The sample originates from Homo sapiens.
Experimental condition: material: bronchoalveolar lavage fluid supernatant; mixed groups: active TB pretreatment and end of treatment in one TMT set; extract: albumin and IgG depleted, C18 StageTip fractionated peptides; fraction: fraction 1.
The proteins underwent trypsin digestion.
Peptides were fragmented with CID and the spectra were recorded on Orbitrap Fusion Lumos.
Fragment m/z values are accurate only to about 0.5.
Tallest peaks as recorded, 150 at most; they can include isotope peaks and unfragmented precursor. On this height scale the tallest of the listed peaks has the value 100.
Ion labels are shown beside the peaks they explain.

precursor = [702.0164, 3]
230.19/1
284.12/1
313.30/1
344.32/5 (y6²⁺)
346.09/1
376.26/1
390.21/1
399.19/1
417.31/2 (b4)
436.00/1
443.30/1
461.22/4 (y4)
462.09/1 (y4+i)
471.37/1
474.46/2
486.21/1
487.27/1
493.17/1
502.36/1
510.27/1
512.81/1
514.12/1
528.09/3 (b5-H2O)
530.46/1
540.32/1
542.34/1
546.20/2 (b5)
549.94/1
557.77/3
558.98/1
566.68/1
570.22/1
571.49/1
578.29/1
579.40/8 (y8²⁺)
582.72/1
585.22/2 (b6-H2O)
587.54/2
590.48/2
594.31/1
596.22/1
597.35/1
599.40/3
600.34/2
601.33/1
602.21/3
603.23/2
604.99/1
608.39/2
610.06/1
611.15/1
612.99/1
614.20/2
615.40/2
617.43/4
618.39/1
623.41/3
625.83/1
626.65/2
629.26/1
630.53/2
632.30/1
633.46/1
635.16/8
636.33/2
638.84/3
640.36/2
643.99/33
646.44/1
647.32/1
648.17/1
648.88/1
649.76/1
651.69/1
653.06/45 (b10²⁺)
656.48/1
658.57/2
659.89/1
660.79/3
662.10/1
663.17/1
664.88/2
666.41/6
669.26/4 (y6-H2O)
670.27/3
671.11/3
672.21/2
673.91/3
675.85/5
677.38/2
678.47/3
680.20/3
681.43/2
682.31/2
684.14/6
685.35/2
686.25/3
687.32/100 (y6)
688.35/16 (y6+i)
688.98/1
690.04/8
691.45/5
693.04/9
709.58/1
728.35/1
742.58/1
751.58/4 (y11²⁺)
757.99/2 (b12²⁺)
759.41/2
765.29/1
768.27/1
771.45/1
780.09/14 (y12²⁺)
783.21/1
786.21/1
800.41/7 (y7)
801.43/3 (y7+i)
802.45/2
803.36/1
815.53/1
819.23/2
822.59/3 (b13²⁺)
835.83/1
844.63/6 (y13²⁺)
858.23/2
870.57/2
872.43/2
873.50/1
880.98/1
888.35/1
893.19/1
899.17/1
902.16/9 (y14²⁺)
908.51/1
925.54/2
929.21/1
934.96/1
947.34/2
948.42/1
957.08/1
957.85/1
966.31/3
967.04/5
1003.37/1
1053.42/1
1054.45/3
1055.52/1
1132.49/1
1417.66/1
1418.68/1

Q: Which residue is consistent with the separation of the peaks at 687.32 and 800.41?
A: The gap is 113.09, which matches leucine or isoleucine (L/I), residue mass 113.08.

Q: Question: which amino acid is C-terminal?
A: Arginine, i.e. R.

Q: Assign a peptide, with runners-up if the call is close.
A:
- ATEDEGSEQK(+229.16)IPEATNR - 0.99

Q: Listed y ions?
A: y4, y6, y7, y8, y11, y12, y13 and y14.

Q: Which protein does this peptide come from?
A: Antithrombin-III (SERPINC1, P01008), residues 62 to 78.

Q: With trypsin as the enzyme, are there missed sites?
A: The count is 1, after K10.